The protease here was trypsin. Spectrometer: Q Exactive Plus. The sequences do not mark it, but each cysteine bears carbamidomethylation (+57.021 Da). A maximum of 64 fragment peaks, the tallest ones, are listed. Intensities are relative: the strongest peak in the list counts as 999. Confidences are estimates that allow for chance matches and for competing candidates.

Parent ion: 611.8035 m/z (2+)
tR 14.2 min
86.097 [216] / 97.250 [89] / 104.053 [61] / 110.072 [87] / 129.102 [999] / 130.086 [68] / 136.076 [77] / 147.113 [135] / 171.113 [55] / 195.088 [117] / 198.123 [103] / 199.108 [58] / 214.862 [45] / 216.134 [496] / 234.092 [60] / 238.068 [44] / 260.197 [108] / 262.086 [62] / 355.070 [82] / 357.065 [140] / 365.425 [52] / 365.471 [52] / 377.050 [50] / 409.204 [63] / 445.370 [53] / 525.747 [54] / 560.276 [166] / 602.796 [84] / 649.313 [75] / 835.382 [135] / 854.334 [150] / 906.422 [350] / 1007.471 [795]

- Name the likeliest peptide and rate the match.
  SKTAGEEEMIK, probability 99%

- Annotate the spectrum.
  - immonium L/I, 86.097
- immonium M, 104.053
- y1-H2O, 129.102
- y1-NH3, 130.086
- y1, 147.113
- b2-H2O, 198.123
- b2-NH3, 199.108
- b2, 216.134
- y2, 260.197
- precursor-H2O++, 602.796
- y7, 835.382
- y8, 906.422
- y9, 1007.471